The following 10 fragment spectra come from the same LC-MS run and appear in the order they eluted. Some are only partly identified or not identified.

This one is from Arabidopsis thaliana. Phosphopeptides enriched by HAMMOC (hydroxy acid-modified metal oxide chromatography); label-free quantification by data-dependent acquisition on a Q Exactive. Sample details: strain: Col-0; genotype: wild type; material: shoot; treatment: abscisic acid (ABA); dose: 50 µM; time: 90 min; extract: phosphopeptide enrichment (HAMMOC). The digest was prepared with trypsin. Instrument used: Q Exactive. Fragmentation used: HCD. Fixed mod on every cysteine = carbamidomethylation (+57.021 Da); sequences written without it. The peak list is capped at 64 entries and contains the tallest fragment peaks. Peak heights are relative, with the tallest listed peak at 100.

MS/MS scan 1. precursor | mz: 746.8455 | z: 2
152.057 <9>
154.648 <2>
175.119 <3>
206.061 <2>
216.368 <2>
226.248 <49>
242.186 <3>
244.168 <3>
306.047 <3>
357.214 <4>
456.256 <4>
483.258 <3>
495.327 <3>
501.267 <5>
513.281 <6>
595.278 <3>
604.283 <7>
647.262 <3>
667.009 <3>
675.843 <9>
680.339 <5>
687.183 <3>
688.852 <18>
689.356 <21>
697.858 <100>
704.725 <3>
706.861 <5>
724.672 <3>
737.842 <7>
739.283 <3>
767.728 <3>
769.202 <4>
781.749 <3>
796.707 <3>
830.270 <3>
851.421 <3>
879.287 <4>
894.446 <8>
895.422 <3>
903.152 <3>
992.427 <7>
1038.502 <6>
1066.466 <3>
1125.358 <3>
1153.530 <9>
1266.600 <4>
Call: KLDGSPNTS[Phospho]GPPSR
How sure: 75%
Alternatives: KLDGSPNT[Phospho]SGPPSR - 25%
Too few site-determining ions to place the modification firmly.
Assigned peaks for the leading candidate:
- 175.119: y1
- 242.186: b2
- 357.214: b3
- 456.256: y4
- 483.258: b5-H2O
- 501.267: b5
- 513.281: y5
- 697.858: precursor-H3PO4^2+
- 737.842: precursor-H2O^2+
- 894.446: y9-H3PO4
- 992.427: y9
- 1038.502: y11-H3PO4
- 1153.530: y12-H3PO4
- 1266.600: y13-H3PO4

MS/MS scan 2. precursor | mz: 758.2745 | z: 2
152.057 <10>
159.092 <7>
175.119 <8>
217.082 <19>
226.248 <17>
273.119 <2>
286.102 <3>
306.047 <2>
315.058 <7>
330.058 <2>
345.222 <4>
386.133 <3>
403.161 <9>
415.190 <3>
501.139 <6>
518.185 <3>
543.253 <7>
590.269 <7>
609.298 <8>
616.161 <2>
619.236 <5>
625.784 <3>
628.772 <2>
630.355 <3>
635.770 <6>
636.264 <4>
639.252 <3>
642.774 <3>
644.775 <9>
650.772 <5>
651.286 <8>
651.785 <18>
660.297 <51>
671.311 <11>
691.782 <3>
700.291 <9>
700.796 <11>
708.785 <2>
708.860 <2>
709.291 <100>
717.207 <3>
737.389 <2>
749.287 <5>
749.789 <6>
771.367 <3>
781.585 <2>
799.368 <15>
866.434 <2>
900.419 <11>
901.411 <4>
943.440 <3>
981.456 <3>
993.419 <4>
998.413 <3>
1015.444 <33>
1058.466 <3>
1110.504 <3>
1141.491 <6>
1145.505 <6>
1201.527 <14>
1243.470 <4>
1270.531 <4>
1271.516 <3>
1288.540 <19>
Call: S[Phospho]AS[Phospho]EDEKGTFER
How sure: 99%
Alternatives: none found
Error: +1.1 ppm | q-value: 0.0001 | Stretches of unproven order: S1-A2, G8-E11
Assigned peaks:
- 175.119: y1
- 590.269: y10-H3PO4^2+
- 609.298: y5
- 625.784: y11-H3PO4^2+
- 639.252: y10^2+
- 709.291: precursor-H3PO4^2+
- 737.389: y6
- 866.434: y7
- 981.456: y8
- 1110.504: y9
- 1243.470: b11-H3PO4

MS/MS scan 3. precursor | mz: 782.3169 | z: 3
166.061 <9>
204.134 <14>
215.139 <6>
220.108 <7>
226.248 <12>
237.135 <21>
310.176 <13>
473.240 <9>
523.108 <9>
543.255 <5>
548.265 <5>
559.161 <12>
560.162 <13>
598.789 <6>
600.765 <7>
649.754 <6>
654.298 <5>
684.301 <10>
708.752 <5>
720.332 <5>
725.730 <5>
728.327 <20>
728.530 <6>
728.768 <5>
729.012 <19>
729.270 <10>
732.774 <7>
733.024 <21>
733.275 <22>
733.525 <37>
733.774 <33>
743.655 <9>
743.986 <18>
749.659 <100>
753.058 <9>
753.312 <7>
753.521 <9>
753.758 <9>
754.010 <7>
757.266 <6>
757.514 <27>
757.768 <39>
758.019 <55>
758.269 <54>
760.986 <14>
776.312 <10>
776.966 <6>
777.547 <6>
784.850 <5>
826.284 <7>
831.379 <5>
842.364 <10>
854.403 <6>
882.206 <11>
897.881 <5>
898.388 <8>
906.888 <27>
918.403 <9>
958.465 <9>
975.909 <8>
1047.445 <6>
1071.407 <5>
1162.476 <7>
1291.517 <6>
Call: DAQRNS[Phospho]SSKEDESFGM[Oxidation]FEGK
How sure: 40%
Alternatives: DAQRNSS[Phospho]SKEDESFGM[Oxidation]FEGK - 25%; DAQRNSSS[Phospho]KEDESFGM[Oxidation]FEGK - 25%
Too few site-determining ions to place the modification firmly.
Assigned peaks for the leading candidate:
- 204.134: y2
- 543.255: b10-H3PO4^2+
- 600.765: b11-H3PO4^2+
- 649.754: b11^2+
- 654.298: b6-H3PO4
- 684.301: y6
- 749.659: precursor-H3PO4^3+
- 760.986: precursor-CH4SO^3+
- 776.312: precursor-H2O^3+
- 831.379: y7
- 854.403: y8-CH4SO
- 918.403: y8
- 1047.445: y9
- 1071.407: b18^2+
- 1162.476: y10
- 1291.517: y11

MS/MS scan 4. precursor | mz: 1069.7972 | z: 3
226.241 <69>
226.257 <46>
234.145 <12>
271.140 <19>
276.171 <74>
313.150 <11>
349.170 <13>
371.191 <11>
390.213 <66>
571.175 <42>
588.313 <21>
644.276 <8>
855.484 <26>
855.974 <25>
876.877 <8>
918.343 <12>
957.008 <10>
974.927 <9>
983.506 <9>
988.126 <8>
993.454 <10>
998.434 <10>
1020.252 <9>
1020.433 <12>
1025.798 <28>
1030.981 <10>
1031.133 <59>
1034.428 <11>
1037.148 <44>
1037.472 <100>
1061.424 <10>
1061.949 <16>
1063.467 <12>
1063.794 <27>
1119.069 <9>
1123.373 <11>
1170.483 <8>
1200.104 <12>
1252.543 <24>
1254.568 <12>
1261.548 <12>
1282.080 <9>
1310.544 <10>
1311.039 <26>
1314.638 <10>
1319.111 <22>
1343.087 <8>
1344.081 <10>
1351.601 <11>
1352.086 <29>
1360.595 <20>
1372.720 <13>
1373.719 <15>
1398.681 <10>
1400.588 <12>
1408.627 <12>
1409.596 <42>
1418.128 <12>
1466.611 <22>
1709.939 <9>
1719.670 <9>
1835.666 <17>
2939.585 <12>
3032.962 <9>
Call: FKNPTPSETELKPEASQAEGNHDEPSS[Phospho]SN
How sure: 40%
Alternatives: FKNPTPSETELKPEASQAEGNHDEPS[Phospho]SSN - 25%; FKNPTPSETELKPEASQAEGNHDEPSSS[Phospho]N - 20%
Too few site-determining ions to place the modification firmly.
Assigned peaks for the leading candidate:
- 276.171: b2
- 313.150: internal NPT
- 390.213: b3
- 571.175: y5
- 588.313: b5
- 918.343: y17^2+
- 1037.148: precursor-H3PO4^3+
- 1063.794: precursor-H2O^3+
- 1123.373: y10
- 1254.568: b23^2+
- 1261.548: y24-H3PO4^2+
- 1310.544: y24^2+
- 1311.039: y24^2+ isotope
- 1319.111: b24^2+
- 1360.595: y26-H3PO4^2+
- 1372.720: b12
- 1373.719: b12 isotope
- 1400.588: y26-H2O^2+
- 1409.596: y26^2+
- 1466.611: y27^2+
- 1835.666: y17

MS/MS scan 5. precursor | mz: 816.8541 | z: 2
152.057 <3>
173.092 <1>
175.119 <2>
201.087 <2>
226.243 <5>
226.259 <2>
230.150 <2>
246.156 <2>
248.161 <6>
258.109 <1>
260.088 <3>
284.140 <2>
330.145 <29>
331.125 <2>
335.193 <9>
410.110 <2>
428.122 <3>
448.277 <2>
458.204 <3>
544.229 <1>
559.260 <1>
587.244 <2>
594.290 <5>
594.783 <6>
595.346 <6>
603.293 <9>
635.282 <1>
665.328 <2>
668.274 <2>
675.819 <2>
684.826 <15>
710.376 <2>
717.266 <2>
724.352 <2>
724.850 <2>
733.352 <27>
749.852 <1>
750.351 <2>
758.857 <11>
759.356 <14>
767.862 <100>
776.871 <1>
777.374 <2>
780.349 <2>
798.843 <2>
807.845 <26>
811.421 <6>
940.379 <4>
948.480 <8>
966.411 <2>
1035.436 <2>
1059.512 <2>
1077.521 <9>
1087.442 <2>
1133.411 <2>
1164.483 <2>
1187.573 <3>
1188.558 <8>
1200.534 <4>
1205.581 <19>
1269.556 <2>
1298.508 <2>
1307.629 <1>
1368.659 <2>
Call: S[Phospho]PYQEHTDFLSTK
How sure: 99%
Alternatives: none found
Error: +4.1 ppm | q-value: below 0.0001 | Stretches of unproven order: T12-K13
Assigned peaks:
- 230.150: y2-H2O
- 248.161: y2
- 258.109: internal QE
- 330.145: b3-H3PO4
- 335.193: y3
- 410.110: b3-H2O
- 428.122: b3
- 448.277: y4
- 458.204: b4-H3PO4
- 544.229: b9-H3PO4^2+
- 587.244: b5-H3PO4
- 594.290: y10-H2O^2+
- 594.783: y10-NH3^2+
- 595.346: y5
- 603.293: y10^2+
- 675.819: y11-H2O^2+
- 684.826: y11^2+
- 710.376: y6
- 724.352: y12-H2O^2+
- 724.850: y12-H2O^2+ isotope
- 733.352: y12^2+
- 767.862: precursor-H3PO4^2+
- 807.845: precursor-H2O^2+
- 811.421: y7
- 940.379: b8-H3PO4
- 948.480: y8
- 1059.512: y9-H2O
- 1077.521: y9
- 1087.442: b9-H3PO4
- 1187.573: y10-H2O
- 1188.558: y10-NH3
- 1200.534: b10-H3PO4
- 1205.581: y10
- 1298.508: b10

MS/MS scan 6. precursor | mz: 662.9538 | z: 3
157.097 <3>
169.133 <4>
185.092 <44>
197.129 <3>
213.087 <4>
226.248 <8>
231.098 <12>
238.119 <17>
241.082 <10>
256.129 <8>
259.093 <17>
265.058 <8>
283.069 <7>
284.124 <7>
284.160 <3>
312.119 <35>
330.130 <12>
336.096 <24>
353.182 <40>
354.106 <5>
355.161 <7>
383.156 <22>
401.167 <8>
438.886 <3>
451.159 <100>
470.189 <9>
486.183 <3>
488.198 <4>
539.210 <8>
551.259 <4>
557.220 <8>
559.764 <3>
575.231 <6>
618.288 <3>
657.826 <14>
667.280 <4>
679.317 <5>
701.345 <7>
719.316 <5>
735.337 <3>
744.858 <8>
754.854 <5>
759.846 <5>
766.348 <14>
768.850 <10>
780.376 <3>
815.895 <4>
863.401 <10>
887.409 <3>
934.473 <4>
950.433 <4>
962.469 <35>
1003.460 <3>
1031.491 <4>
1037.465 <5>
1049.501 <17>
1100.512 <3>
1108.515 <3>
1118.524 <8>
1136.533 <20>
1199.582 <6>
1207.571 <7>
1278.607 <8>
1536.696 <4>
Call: EEAASSPVSGAADHQVPAS[Phospho]P
How sure: 99%
Alternatives: none found
Error: +1.4 ppm | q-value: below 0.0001 | Stretches of unproven order: P7-Q15, S19-P20
Assigned peaks:
- 169.133: internal PV-CO
- 185.092: y2-H3PO4
- 197.129: internal PV
- 231.098: a2
- 241.082: b2-H2O
- 256.129: y3-H3PO4
- 259.093: b2
- 265.058: y2-H2O
- 283.069: y2
- 284.160: internal SPV
- 312.119: b3-H2O
- 330.130: b3
- 336.096: y3-H2O
- 353.182: y4-H3PO4
- 354.106: y3
- 383.156: b4-H2O
- 401.167: b4
- 451.159: y4
- 470.189: b5-H2O
- 488.198: b5
- 557.220: b6-H2O
- 559.764: y12-H3PO4^2+
- 575.231: b6
- 657.826: y14-H3PO4^2+
- 701.345: y15-H3PO4^2+
- 719.316: b15^2+
- 744.858: y16-H3PO4^2+
- 759.846: b16-H2O^2+
- 768.850: b16^2+
- 780.376: y17-H3PO4^2+
- 815.895: y18-H3PO4^2+
- 887.409: b19-H3PO4^2+
- 1031.491: y11-H3PO4
- 1118.524: y12-H3PO4
- 1536.696: b16

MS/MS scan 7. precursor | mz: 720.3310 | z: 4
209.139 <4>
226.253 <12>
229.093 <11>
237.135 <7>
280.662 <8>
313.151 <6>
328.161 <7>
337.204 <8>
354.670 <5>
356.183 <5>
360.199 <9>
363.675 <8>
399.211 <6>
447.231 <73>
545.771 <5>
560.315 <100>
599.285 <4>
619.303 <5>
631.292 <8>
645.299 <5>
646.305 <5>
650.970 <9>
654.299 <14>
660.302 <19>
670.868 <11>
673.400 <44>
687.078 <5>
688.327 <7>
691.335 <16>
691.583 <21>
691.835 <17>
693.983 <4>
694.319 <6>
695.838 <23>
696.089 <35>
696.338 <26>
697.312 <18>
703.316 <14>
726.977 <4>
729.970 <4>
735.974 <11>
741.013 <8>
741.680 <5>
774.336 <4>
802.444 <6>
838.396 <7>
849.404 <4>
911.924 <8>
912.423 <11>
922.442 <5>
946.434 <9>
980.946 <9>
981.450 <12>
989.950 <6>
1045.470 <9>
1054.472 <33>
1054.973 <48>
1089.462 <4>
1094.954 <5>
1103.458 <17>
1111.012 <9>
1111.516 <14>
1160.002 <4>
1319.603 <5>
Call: HVHHNTVQDNHPTTGFS[Phospho]SEILSNAR
How sure: 65%
Alternatives: HVHHNTVQDNHPTTGFSS[Phospho]EILSNAR - 25%
Too few site-determining ions to place the modification firmly.
Assigned peaks for the leading candidate:
- 209.139: a2
- 237.135: b2
- 280.662: y5^2+
- 313.151: b5^2+
- 337.204: y6^2+
- 354.670: b6-H2O^2+
- 356.183: b3-H2O
- 360.199: y3
- 363.675: b6^2+
- 447.231: y4
- 560.315: y5
- 660.302: b11^2+
- 673.400: y6
- 695.838: precursor-H3PO4^4+
- 696.089: precursor-H3PO4^4+ isotope
- 696.338: precursor-H3PO4^4+ 2nd isotope
- 735.974: b19^3+
- 802.444: y7
- 838.396: b15^2+
- 911.924: b16^2+
- 912.423: b16^2+ isotope
- 946.434: b17-H3PO4^2+
- 989.950: b18-H3PO4^2+
- 1054.472: b19-H3PO4^2+
- 1054.973: b19-H3PO4^2+ isotope
- 1094.954: b19-NH3^2+
- 1103.458: b19^2+
- 1111.012: b20-H3PO4^2+
- 1111.516: b20-H3PO4^2+ isotope
- 1160.002: b20^2+
- 1319.603: b11

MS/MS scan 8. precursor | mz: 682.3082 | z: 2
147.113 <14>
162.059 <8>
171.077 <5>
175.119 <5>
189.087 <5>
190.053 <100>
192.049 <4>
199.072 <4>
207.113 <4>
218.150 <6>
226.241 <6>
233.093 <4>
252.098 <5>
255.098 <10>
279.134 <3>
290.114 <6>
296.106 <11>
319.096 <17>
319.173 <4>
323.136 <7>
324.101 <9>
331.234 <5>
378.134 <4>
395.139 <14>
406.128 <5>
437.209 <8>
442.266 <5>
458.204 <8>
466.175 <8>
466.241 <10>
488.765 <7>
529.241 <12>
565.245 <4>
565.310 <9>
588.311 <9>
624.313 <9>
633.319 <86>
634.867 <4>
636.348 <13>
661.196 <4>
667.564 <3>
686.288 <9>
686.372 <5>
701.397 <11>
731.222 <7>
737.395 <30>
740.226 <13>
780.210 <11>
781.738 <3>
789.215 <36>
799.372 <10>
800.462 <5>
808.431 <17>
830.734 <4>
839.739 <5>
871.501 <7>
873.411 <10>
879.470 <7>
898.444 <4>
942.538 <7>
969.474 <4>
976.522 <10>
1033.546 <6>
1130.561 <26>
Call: YS[Phospho]GPAATAVFSGR
How sure: 99%
Alternatives: none found
Error: +3.6 ppm | Stretches of unproven order: Y1-S2, S11-G12
Assigned peaks:
- 175.119: y1
- 233.093: b2-H3PO4
- 290.114: b3-H3PO4
- 319.173: y3
- 458.204: b5-H3PO4
- 466.241: y4
- 488.765: y10^2+
- 529.241: b6-H3PO4
- 565.310: y5
- 633.319: precursor-H3PO4^2+
- 636.348: y6
- 737.395: y7
- 808.431: y8
- 879.470: y9
- 976.522: y10
- 1033.546: y11

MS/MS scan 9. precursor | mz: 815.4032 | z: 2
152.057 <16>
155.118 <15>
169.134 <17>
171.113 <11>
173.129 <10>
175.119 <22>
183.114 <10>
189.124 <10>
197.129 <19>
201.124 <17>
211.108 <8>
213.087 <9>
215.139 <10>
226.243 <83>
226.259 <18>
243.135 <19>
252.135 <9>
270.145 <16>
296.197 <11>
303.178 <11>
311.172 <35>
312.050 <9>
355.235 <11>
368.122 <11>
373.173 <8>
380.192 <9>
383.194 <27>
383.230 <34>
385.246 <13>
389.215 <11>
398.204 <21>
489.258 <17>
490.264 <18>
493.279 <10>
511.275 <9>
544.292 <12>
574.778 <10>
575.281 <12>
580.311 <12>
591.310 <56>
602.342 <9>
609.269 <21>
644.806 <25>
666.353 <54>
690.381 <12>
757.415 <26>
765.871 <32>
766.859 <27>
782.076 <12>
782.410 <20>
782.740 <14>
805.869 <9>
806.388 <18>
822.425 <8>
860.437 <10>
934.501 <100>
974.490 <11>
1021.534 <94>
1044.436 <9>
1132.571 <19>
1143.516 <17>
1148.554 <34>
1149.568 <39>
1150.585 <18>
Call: LSS[Phospho]LQSPFVTTNQK
How sure: 98%
Alternatives: none found
Error: +6.6 ppm | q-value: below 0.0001 | Stretches of unproven order: L1-S2, L4-Q5, P7-F8, N12-K14
Assigned peaks:
- 173.129: a2
- 183.114: b2-H2O
- 201.124: b2
- 270.145: b3-H3PO4
- 368.122: b3
- 383.230: b4-H3PO4
- 389.215: y3
- 490.264: y4
- 511.275: y9^2+
- 591.310: y5
- 609.269: b5
- 666.353: y12-H3PO4^2+
- 690.381: y6
- 806.388: precursor-H2O^2+
- 934.501: y8
- 1021.534: y9
- 1132.571: y10-NH3

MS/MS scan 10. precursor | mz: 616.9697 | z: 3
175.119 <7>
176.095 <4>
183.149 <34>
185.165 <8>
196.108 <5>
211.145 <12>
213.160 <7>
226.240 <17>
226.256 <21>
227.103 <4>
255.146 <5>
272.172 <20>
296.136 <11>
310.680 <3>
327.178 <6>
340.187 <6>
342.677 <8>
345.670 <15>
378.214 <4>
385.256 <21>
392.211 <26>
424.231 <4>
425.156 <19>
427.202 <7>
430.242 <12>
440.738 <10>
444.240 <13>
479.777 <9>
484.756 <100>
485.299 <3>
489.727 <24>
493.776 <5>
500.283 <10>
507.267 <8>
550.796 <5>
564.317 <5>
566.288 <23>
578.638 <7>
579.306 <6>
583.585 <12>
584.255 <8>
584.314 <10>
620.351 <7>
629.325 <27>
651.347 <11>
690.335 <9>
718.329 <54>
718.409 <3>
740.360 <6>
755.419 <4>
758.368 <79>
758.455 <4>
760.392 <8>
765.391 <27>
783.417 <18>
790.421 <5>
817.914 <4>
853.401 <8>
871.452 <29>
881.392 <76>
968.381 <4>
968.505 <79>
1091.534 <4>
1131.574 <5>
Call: TRS[Phospho]PPVYPIEEDIPR
How sure: 90%
Alternatives: T[Phospho]RSPPVYPIEEDIPR - 5%
Too few site-determining ions to place the modification firmly.
Error: +2.9 ppm | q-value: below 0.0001 | Stretches of unproven order: T1-S3, P4-V6
Assigned peaks for the leading candidate:
- 175.119: y1
- 183.149: internal PI-CO
- 211.145: internal PI
- 255.146: y2-NH3
- 272.172: y2
- 310.680: b6-H3PO4^2+
- 327.178: b3-H3PO4
- 340.187: internal PIE
- 385.256: y3
- 392.211: b7-H3PO4^2+
- 424.231: b4-H3PO4
- 425.156: b3
- 440.738: b8-H3PO4^2+
- 484.756: y8^2+
- 489.727: b8^2+
- 500.283: y4
- 566.288: y9^2+
- 584.255: internal PIEED
- 584.314: precursor-H3PO4^3+
- 620.351: b6-H3PO4
- 629.325: y5
- 690.335: a6
- 718.329: b6
- 740.360: y6-H2O
- 758.368: y6
- 783.417: b7-H3PO4
- 853.401: a7
- 871.452: y7
- 881.392: b7
- 968.505: y8
- 1091.534: b9
- 1131.574: y9